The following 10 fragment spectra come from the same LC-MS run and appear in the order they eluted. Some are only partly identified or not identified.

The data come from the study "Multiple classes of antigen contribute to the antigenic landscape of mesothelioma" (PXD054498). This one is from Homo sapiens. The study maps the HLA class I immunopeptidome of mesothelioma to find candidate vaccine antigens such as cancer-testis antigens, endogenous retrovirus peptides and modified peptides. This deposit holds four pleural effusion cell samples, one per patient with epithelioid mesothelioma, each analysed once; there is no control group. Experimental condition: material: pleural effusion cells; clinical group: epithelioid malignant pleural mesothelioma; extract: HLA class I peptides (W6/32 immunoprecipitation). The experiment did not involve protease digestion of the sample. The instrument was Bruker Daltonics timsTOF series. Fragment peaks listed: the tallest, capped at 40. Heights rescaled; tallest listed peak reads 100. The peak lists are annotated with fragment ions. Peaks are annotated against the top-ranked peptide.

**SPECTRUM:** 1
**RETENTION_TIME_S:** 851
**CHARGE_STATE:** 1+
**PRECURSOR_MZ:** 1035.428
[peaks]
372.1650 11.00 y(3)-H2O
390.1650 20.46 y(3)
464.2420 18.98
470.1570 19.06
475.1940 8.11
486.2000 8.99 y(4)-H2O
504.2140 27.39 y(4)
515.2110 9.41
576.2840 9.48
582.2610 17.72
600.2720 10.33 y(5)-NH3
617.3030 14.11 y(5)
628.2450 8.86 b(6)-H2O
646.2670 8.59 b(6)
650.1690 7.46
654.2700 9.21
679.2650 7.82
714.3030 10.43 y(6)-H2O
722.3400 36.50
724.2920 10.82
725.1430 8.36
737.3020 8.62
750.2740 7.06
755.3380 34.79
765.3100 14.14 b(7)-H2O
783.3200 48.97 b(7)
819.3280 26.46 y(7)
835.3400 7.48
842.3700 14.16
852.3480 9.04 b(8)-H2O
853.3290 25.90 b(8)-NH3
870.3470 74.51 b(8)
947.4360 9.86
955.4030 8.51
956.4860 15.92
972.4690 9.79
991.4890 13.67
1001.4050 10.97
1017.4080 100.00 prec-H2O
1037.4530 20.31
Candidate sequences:
1) SESDLNHSF, 0.99
Modifications: none; Calculated monoisotopic mass: 1034.4305 Da; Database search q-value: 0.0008

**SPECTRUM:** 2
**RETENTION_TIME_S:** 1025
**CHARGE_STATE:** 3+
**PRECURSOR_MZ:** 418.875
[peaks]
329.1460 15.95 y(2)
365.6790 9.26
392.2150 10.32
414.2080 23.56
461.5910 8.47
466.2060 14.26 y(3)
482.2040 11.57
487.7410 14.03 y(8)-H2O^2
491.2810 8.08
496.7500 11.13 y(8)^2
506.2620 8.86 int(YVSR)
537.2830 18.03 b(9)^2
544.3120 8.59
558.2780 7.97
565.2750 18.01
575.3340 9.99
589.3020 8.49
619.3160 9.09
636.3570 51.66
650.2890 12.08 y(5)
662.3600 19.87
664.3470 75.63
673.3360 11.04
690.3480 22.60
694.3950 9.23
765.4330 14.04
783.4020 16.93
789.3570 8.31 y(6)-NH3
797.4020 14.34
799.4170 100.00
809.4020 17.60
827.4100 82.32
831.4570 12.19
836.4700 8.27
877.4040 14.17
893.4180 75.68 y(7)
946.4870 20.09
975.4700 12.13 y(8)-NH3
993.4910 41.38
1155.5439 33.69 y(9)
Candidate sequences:
1) VYVSRPSHFY, 0.99
Modifications: none; Calculated monoisotopic mass: 1253.6193 Da; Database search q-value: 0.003

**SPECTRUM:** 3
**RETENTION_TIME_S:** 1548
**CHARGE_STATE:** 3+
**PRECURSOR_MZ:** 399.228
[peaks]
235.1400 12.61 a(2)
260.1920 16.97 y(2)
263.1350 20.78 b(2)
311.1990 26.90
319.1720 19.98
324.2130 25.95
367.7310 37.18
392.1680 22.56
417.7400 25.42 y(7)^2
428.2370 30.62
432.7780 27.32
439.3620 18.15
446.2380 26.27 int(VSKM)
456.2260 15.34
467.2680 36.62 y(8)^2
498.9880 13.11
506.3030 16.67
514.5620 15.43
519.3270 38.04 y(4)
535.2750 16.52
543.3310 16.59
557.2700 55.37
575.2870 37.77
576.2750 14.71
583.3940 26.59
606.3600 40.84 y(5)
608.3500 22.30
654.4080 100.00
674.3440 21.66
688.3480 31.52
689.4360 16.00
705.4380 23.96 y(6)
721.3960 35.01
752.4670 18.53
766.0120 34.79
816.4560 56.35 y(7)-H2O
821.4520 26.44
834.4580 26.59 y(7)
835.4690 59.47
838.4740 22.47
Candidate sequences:
1) VYVEVSKMKI, 0.99
Modifications: none; Calculated monoisotopic mass: 1194.6682 Da; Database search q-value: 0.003

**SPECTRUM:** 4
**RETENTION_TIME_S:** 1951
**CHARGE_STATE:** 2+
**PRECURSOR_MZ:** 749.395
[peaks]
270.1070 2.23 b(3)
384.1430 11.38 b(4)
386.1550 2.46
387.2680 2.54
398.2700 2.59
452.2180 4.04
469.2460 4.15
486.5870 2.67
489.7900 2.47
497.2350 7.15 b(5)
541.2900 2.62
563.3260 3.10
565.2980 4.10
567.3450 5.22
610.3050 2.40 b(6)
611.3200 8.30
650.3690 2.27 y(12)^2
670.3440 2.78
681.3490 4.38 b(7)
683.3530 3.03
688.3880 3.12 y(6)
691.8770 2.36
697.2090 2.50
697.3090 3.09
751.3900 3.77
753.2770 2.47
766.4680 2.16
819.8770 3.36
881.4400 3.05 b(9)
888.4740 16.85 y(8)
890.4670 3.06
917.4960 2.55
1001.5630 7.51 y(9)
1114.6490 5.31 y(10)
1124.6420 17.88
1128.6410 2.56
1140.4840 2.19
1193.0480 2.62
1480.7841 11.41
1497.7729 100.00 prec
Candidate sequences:
1) (pyro)-QSANLLAEAKKLND, 0.99
Modifications: cyclisation to pyroglutamate on the N-terminus; Calculated monoisotopic mass: 1496.7835 Da; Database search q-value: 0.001

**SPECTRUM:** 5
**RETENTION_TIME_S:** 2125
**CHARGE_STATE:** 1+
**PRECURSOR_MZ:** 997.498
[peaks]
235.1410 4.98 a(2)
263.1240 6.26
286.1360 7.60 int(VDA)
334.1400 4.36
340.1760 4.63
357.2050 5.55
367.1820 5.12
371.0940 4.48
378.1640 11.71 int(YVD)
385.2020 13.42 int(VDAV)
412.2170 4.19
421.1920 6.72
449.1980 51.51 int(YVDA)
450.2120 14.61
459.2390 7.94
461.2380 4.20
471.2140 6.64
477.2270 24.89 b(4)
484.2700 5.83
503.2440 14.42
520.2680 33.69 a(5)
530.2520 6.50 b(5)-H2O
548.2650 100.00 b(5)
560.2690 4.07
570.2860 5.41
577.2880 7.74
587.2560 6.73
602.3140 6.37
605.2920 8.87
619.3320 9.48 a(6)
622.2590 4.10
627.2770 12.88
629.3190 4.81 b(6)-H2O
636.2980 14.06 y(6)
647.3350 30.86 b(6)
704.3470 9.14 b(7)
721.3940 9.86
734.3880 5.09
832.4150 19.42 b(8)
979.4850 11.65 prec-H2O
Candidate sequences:
1) VYVDAVGQF, 0.99
Modifications: none; Calculated monoisotopic mass: 996.4916 Da; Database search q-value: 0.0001

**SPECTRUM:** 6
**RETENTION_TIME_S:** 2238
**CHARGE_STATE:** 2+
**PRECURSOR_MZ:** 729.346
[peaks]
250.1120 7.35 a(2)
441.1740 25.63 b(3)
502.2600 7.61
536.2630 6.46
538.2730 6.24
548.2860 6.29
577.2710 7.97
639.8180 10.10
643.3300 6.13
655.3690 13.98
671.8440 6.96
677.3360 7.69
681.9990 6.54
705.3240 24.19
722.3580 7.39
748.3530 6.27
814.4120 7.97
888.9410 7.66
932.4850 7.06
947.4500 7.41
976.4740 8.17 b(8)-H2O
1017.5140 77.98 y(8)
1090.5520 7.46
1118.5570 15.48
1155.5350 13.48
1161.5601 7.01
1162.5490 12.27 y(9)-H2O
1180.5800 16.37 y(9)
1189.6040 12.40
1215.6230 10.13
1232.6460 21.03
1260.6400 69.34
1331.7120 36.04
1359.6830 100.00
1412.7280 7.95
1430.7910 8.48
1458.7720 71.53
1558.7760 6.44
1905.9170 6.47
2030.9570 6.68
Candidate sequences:
1) NYYPQNITMKW, 0.60

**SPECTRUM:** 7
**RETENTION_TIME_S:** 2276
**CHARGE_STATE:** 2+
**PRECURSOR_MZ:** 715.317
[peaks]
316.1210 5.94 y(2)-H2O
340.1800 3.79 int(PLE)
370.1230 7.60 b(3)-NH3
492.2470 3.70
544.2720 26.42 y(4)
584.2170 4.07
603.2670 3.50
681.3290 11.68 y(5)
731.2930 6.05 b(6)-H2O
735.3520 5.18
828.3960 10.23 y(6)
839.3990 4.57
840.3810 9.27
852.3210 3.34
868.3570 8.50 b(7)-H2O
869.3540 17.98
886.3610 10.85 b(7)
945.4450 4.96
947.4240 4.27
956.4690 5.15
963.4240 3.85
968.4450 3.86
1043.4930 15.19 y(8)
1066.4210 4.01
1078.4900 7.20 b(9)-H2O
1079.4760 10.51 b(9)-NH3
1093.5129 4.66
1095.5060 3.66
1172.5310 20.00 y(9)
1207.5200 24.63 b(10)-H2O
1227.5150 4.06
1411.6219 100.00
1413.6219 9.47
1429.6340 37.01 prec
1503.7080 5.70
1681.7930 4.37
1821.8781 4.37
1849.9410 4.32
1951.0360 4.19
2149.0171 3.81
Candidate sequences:
1) QEESQFHPLEW, 0.99
Modifications: none; Calculated monoisotopic mass: 1428.6310 Da; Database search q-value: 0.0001

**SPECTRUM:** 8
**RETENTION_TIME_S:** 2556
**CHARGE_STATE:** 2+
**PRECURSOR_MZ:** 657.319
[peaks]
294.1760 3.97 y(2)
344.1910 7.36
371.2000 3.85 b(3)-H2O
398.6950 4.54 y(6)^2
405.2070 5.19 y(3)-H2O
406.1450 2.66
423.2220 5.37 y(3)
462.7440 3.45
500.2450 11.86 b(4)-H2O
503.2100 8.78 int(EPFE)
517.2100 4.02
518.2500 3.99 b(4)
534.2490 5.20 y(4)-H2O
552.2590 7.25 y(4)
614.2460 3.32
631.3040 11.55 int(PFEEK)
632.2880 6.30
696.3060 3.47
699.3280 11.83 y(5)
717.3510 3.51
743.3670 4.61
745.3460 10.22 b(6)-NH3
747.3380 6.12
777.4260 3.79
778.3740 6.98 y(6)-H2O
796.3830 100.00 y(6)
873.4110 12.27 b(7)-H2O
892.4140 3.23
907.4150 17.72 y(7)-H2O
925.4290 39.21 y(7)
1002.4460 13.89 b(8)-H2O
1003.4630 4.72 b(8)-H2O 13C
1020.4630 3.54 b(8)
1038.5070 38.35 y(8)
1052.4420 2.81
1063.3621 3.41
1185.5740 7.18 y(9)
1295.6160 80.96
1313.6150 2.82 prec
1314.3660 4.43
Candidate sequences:
1) QFIEPFEEKF, 0.99
Modifications: none; Calculated monoisotopic mass: 1312.6340 Da; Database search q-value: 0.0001

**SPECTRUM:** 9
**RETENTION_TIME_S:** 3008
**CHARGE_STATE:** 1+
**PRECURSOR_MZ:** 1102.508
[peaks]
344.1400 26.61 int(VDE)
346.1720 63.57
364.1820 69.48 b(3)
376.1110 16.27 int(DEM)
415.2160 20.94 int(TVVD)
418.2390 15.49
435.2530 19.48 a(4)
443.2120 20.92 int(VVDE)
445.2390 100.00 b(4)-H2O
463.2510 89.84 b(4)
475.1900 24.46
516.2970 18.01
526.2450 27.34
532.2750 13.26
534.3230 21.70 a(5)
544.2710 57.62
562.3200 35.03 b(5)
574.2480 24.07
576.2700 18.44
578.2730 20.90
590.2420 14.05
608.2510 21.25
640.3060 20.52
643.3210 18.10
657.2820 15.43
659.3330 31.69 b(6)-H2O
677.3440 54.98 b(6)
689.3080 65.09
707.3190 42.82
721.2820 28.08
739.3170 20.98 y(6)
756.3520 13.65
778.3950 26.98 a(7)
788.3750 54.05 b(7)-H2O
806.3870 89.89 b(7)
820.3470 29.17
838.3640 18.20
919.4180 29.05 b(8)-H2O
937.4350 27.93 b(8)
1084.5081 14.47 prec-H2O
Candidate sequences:
1) VYTVVDEMF, 0.99
Modifications: none; Calculated monoisotopic mass: 1101.5052 Da; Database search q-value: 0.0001

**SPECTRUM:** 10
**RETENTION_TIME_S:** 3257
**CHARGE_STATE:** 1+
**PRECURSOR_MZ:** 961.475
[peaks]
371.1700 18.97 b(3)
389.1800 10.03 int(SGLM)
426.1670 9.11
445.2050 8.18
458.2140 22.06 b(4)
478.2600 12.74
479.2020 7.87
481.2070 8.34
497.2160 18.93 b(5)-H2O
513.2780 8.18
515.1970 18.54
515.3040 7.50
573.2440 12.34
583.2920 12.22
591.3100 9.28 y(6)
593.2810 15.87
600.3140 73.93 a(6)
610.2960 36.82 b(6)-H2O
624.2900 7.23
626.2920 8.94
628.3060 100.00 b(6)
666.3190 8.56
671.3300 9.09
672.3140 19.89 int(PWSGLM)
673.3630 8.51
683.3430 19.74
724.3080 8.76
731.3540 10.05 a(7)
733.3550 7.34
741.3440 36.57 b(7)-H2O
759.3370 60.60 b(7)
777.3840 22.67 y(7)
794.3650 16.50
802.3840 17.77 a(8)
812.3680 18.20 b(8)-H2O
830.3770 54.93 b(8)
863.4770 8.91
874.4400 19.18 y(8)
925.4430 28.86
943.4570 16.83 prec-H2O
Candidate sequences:
1) SPWSGLMAL, 0.99
Modifications: none; Calculated monoisotopic mass: 960.4739 Da; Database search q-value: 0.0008